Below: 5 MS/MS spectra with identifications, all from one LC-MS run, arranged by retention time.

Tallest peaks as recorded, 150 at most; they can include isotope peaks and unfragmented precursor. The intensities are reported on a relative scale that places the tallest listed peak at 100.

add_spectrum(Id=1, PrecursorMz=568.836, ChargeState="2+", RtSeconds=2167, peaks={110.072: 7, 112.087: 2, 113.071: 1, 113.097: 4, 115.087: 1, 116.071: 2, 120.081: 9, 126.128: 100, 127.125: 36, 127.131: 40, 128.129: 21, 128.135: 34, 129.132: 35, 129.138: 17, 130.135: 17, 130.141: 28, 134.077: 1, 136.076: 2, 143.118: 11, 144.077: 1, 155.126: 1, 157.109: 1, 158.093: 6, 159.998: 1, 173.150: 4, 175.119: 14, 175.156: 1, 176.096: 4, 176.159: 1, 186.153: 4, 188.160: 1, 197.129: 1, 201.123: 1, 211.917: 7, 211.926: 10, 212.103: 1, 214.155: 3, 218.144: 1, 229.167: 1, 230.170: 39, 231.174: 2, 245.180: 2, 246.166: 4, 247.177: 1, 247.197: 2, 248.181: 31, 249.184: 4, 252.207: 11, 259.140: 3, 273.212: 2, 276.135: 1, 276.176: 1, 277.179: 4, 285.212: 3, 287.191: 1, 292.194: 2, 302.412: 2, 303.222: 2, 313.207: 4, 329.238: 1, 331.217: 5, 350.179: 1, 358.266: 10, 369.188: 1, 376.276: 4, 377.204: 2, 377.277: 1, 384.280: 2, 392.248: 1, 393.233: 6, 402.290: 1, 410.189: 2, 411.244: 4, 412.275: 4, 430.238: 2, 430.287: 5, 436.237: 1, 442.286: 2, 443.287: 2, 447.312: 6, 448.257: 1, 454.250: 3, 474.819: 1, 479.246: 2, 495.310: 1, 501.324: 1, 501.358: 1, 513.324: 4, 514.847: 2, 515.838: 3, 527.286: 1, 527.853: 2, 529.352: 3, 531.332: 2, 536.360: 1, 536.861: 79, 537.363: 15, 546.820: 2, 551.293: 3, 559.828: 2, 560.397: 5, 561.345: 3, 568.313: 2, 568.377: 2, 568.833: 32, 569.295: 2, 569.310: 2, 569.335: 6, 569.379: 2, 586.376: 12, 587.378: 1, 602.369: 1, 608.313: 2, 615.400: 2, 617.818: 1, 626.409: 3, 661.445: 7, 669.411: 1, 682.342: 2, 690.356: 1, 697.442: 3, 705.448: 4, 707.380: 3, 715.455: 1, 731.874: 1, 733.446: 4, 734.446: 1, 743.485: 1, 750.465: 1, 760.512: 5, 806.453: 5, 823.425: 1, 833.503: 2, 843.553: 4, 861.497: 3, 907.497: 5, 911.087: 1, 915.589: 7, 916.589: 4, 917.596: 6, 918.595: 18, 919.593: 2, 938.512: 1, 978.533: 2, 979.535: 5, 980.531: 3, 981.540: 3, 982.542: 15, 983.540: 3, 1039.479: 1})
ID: [TMT6plex]-TVVGFQTR, confident, 99%
Share of listed intensity explained: 53% | Protein match: Sulfate adenylyltransferase (sat, Q31RJ2) | Species: Synechococcus elongatus | Precursor neutral mass: 1135.657 Da
Fragment ions:
112.087  imm. R-NH3
120.081  imm. F
126.128  reporter ion
127.125  reporter ion
127.131  reporter ion
128.129  reporter ion
128.135  reporter ion
129.132  reporter ion
129.138  reporter ion
130.135  reporter ion
130.141  reporter ion
157.109  y1-H2O
158.093  y1-NH3
175.119  y1
230.170  whole tag
231.174  whole tag isotope
259.140  y2-NH3
303.222  a1
331.217  b1
402.290  a2
412.275  b2-H2O
430.287  b2
501.358  a3
529.352  b3
551.293  y4
559.828  parent-H2O++
568.833  parent++
569.335  parent++ isotope
586.376  b4
587.378  b4 isotope
608.313  y5
690.356  y6-NH3
705.448  a5
707.380  y6
733.446  b5
734.446  b5 isotope
806.453  y7
833.503  a6
861.497  b6

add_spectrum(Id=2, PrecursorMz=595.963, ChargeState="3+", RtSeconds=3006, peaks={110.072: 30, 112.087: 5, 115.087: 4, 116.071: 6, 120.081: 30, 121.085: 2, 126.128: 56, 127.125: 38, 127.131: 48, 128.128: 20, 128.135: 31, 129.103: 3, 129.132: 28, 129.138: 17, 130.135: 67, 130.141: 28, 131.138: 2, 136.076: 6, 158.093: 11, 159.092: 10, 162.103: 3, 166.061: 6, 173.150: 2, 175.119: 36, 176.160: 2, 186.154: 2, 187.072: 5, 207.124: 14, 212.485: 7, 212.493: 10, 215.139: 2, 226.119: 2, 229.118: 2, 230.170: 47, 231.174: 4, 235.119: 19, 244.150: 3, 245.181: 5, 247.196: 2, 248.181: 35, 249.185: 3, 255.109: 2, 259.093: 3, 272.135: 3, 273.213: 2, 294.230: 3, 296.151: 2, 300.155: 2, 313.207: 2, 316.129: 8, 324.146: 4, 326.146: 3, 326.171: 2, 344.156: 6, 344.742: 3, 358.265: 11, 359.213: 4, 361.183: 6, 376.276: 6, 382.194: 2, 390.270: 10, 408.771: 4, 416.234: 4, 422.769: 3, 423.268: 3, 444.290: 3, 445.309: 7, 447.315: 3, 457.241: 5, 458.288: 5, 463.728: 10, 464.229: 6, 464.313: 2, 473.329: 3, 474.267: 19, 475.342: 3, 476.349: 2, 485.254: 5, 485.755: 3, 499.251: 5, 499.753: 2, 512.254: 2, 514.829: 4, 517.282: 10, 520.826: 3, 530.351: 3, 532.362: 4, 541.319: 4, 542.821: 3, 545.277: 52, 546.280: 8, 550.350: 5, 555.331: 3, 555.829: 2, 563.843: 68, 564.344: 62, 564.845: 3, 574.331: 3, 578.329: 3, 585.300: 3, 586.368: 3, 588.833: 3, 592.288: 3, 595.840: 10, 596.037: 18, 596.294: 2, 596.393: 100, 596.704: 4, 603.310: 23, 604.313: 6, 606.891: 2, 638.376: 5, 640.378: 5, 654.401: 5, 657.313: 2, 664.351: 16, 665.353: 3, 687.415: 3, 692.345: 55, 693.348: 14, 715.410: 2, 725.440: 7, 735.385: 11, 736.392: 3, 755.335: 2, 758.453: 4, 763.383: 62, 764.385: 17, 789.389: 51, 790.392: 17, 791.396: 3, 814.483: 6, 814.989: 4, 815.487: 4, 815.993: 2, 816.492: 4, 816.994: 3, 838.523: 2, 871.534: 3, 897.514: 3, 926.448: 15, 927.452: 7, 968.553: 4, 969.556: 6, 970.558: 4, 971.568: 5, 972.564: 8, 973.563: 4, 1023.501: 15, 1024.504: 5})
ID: [TMT6plex]-EGEFAPHWEIGER, confident, 99%
Share of listed intensity explained: 63% | Precursor neutral mass: 1784.867 Da
Fragment ions:
110.072  imm. H
112.087  imm. R-NH3
120.081  imm. F
121.085  imm. F isotope
126.128  reporter ion
127.125  reporter ion
127.131  reporter ion
128.128  reporter ion
128.135  reporter ion
129.132  reporter ion
129.138  reporter ion
130.135  reporter ion
130.141  reporter ion
131.138  reporter ion
158.093  y1-NH3
159.092  imm. W
175.119  y1
187.072  int GE
207.124  int PH-CO
230.170  whole tag
231.174  whole tag isotope
235.119  int PH
296.151  int HW-CO
300.155  int EIG
316.129  int WE
324.146  int HW
344.156  y3-NH3
359.213  b1
361.183  y3
416.234  b2
457.241  y4-NH3
463.728  y7++
464.229  y7++ isotope
474.267  y4
499.251  b7++
499.753  b7++ isotope
512.254  y8++
517.282  a3
545.277  b3
546.280  b3 isotope
585.300  y5-H2O
592.288  b8++
603.310  y5
604.313  y5 isotope
664.351  a4
665.353  a4 isotope
692.345  b4
693.348  b4 isotope
735.385  a5
736.392  a5 isotope
763.383  b5
764.385  b5 isotope
789.389  y6
790.392  y6 isotope
791.396  y6 2nd isotope
926.448  y7
927.452  y7 isotope
1023.501  y8
1024.504  y8 isotope

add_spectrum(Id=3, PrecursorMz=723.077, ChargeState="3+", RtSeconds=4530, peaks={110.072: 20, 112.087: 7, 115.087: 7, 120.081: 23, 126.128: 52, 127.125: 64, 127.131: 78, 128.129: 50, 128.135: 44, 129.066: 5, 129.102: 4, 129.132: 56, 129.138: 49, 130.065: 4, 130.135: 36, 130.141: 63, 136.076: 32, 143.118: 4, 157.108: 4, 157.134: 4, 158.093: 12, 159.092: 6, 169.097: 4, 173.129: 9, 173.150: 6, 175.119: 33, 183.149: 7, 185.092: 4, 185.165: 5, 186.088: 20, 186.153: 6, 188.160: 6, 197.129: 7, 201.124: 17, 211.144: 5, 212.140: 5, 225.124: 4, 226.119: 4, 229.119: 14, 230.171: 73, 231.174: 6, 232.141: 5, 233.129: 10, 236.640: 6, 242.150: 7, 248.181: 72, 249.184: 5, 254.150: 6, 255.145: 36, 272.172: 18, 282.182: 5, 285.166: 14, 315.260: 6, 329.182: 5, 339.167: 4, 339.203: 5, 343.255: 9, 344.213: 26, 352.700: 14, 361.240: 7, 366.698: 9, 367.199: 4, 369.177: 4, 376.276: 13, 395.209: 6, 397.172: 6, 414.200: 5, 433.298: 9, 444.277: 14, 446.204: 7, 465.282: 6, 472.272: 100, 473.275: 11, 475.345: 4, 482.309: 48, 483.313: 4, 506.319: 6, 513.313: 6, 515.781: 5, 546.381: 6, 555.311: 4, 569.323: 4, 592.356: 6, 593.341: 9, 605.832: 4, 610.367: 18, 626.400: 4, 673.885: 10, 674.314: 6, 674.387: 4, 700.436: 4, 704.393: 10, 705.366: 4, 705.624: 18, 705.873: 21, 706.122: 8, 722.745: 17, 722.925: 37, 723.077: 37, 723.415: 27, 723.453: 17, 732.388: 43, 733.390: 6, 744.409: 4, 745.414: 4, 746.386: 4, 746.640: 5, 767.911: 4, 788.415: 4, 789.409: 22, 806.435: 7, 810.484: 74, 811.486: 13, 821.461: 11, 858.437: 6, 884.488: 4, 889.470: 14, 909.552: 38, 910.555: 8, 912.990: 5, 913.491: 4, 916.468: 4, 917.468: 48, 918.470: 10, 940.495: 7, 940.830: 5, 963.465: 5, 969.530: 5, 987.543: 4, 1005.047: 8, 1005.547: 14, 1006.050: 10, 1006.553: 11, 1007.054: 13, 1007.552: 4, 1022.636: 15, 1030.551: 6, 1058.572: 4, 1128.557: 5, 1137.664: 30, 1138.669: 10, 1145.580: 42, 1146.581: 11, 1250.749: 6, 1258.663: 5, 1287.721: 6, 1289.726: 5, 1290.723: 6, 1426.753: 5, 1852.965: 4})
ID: [TMT6plex]-NQPYGQIDLVSIQPLPR, confident, 99%
Share of listed intensity explained: 69% | Protein match: DUF4330 domain-containing protein (Synpcc7942_1932, Q31LV7) | Species: Synechococcus elongatus | Precursor neutral mass: 2166.209 Da
Fragment ions:
112.087  imm. R-NH3
126.128  reporter ion
127.125  reporter ion
127.131  reporter ion
128.129  reporter ion
128.135  reporter ion
129.132  reporter ion
129.138  reporter ion
130.135  reporter ion
130.141  reporter ion
136.076  imm. Y
157.108  y1-H2O
158.093  y1-NH3
173.129  int SI-CO
175.119  y1
183.149  int PL-CO
186.088  int GQ
201.124  int SI
211.144  int PL
226.119  int QP
229.119  int ID
230.171  whole tag
231.174  whole tag isotope
242.150  int QI
255.145  y2-NH3
272.172  y2
329.182  int SIQ
339.203  int IQP
344.213  b1
414.200  int GQID
444.277  a2
446.204  int QPYG
465.282  y4-NH3
472.272  b2
473.275  b2 isotope
482.309  y4
483.313  y4 isotope
569.323  b3
593.341  y5-NH3
610.367  y5
674.314  int PYGQID
704.393  a4
723.077  parent+++
723.415  parent+++ isotope
732.388  b4
733.390  b4 isotope
789.409  b5
810.484  y7
811.486  y7 isotope
889.470  a6
909.552  y8
910.555  y8 isotope
917.468  b6
918.470  b6 isotope
1022.636  y9
1030.551  b7
1128.557  b8-NH3
1137.664  y10
1138.669  y10 isotope
1145.580  b8
1146.581  b8 isotope
1250.749  y11
1258.663  b9
1426.753  b11-H2O

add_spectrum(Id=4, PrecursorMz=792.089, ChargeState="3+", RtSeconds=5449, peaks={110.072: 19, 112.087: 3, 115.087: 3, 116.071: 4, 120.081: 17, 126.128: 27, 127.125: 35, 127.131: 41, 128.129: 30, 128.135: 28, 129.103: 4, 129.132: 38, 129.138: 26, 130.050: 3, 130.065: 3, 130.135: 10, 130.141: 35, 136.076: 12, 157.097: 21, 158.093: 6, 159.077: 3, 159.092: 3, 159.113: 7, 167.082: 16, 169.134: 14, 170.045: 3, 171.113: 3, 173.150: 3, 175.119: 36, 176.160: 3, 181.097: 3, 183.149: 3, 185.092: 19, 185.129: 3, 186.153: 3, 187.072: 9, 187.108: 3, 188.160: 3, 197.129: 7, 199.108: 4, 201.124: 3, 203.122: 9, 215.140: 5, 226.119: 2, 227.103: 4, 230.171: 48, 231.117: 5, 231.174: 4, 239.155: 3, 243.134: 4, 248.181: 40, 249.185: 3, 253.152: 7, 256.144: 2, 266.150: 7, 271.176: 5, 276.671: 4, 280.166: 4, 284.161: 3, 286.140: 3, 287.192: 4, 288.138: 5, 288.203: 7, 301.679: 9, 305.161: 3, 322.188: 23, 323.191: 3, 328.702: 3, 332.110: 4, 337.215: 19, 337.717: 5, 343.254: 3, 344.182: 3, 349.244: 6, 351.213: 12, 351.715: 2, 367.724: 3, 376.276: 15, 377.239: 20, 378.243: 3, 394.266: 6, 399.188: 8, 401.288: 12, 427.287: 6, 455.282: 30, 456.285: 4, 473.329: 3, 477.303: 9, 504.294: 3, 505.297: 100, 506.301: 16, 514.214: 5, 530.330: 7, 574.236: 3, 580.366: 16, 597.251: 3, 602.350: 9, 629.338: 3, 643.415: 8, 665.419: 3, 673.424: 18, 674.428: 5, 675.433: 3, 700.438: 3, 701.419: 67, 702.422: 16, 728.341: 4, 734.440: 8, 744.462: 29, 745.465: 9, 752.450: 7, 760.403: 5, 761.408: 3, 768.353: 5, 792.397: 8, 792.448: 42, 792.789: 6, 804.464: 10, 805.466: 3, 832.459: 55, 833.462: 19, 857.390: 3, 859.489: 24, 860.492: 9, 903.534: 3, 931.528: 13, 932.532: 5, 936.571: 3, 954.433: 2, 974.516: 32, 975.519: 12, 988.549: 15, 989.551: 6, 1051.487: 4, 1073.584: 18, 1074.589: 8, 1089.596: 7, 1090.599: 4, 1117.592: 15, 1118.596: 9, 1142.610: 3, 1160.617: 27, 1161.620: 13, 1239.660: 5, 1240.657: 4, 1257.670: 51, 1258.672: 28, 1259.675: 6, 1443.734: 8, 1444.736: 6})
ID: [TMT6plex]-FQPVMVGEPSVDDTIEILR, confident, 99%
Share of listed intensity explained: 76% | Precursor neutral mass: 2373.245 Da
Fragment ions:
112.087  imm. R-NH3
120.081  imm. F
126.128  reporter ion
127.125  reporter ion
127.131  reporter ion
128.129  reporter ion
128.135  reporter ion
129.103  int VG-CO
129.132  reporter ion
129.138  reporter ion
130.135  reporter ion
130.141  reporter ion
157.097  int VG
158.093  y1-NH3
159.077  int GE-CO
159.113  int SV-CO
167.082  int PS-H2O
169.134  int PV-CO
175.119  y1
185.092  int PS
187.072  int GE
187.108  int SV
197.129  int PV
199.108  int EP-CO
203.122  int VM-CO
215.140  int TI
226.119  int QP
227.103  int EP
230.171  whole tag
231.117  int VM
231.174  whole tag isotope
243.134  int IE
266.150  int PSV-H2O
271.176  y2-NH3
284.161  int PSV
286.140  int VGE
288.138  int MVG
288.203  y2
332.110  int DDT
344.182  int TIE
349.244  a1
377.239  b1
378.243  b1 isotope
399.188  int PSVD
401.288  y3
477.303  a2
505.297  b2
506.301  b2 isotope
514.214  int PSVDD
530.330  y4
602.350  b3
629.338  y11++
643.415  y5
673.424  a4
674.428  a4 isotope
675.433  a4 2nd isotope
701.419  b4
702.422  b4 isotope
744.462  y6
745.465  y6 isotope
804.464  a5
805.466  a5 isotope
832.459  b5
833.462  b5 isotope
859.489  y7
860.492  y7 isotope
903.534  a6
931.528  b6
932.532  b6 isotope
974.516  y8
975.519  y8 isotope
988.549  b7
989.551  b7 isotope
1073.584  y9
1074.589  y9 isotope
1089.596  a8
1090.599  a8 isotope
1117.592  b8
1118.596  b8 isotope
1142.610  y10-H2O
1160.617  y10
1161.620  y10 isotope
1239.660  y11-H2O
1240.657  y11-H2O isotope
1257.670  y11
1258.672  y11 isotope
1259.675  y11 2nd isotope
1443.734  y13
1444.736  y13 isotope

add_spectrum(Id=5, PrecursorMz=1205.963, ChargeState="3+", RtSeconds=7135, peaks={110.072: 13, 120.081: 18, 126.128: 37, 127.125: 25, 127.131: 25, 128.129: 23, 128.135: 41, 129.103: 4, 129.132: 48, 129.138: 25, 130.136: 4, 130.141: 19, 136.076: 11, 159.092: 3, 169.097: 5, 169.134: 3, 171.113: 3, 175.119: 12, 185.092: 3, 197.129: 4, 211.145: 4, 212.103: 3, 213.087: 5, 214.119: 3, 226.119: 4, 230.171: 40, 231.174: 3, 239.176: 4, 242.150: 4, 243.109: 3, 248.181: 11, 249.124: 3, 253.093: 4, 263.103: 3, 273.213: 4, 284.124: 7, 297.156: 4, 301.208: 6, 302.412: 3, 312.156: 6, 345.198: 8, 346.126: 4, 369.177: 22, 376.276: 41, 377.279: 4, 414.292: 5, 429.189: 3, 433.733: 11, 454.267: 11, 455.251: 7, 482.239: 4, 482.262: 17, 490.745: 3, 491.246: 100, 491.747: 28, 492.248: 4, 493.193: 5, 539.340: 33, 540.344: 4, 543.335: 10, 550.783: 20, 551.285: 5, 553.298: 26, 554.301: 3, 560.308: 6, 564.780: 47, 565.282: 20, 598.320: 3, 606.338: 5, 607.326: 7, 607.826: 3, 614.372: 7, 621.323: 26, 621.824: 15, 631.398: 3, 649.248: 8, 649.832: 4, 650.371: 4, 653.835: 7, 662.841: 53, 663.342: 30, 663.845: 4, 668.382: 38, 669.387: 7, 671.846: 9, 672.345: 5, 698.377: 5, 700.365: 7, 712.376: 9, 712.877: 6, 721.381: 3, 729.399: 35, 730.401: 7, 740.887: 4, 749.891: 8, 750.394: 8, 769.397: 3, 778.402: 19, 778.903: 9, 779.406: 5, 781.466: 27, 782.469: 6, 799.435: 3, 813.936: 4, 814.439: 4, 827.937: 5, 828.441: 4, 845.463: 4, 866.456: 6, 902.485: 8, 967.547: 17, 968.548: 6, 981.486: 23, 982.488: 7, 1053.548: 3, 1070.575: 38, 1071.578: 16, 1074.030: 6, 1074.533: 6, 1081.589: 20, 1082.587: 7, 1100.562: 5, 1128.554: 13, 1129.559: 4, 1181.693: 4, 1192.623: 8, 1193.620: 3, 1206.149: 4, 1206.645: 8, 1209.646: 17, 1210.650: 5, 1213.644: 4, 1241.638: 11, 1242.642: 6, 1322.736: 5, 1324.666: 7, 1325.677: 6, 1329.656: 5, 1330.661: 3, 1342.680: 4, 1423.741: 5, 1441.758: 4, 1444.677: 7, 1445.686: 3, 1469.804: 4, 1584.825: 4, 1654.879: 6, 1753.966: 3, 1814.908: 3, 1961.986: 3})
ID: [TMT6plex]-ALEADHDFLTVGGVFTEDFIQNWIEYK[TMT6plex], fairly confident, 90%
Share of listed intensity explained: 77% | Precursor neutral mass: 3614.867 Da
Fragment ions:
110.072  imm. H
120.081  imm. F
126.128  reporter ion
127.125  reporter ion
127.131  reporter ion
128.129  reporter ion
128.135  reporter ion
129.132  reporter ion
129.138  reporter ion
130.136  reporter ion
130.141  reporter ion
136.076  imm. Y
159.092  imm. W
214.119  int VGG
230.171  whole tag
231.174  whole tag isotope
242.150  int IQ
243.109  int QN
249.124  int FT
253.093  int DH
263.103  int DF
273.213  a1
301.208  b1
346.126  int TED
376.276  y1
377.279  y1 isotope
414.292  b2
429.189  int QNW
433.733  b6++
482.239  b7-H2O++
491.246  b7++
491.747  b7++ isotope
492.248  b7++ 2nd isotope
493.193  int FTED
539.340  y2
540.344  y2 isotope
543.335  b3
564.780  b8++
565.282  b8++ isotope
614.372  b4
621.323  b9++
621.824  b9++ isotope
650.371  y3-H2O
662.841  b10-H2O++
663.342  b10-H2O++ isotope
663.845  b10-H2O++ 2nd isotope
668.382  y3
669.387  y3 isotope
671.846  b10++
672.345  b10++ isotope
712.376  b11-H2O++
712.877  b11-H2O++ isotope
721.381  b11++
729.399  b5
730.401  b5 isotope
740.887  b12-H2O++
749.891  b12++
750.394  b12++ isotope
769.397  b13-H2O++
778.402  b13++
778.903  b13++ isotope
779.406  b13++ 2nd isotope
781.466  y4
782.469  y4 isotope
827.937  b14++
828.441  b14++ isotope
866.456  b6
967.547  y5
968.548  y5 isotope
981.486  b7
982.488  b7 isotope
1074.030  b18++
1074.533  b18++ isotope
1081.589  y6
1082.587  y6 isotope
1100.562  a8
1128.554  b8
1129.559  b8 isotope
1192.623  y7-NH3
1193.620  y7-NH3 isotope
1209.646  y7
1210.650  y7 isotope
1213.644  a9
1241.638  b9
1242.642  b9 isotope
1322.736  y8
1324.666  b10-H2O
1325.677  b10-H2O isotope
1342.680  b10
1423.741  b11-H2O
1441.758  b11
1469.804  y9
1584.825  y10
1654.879  b14
1814.908  y12
1961.986  y13

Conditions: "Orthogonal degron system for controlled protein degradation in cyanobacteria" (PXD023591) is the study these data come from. The sample derives from Synechococcus elongatus PCC 7942 = FACHB-805. Acetone precipitation, TFE-assisted reduction/alkylation, trypsin/LysC digestion, C18 StageTip cleanup, TMT labelling and pooling; nanoLC C18 125-min gradient on Q Exactive HF-X, top-15 HCD DDA. Sample conditions: strain: PCC 7942; method: TMT labelling, nanoLC-MS/MS Q Exactive HF-X, HCD DDA; mixed conditions: uninduced, 2 h induced, 4 h induced degron system (3 replicates each). Digest: trypsin.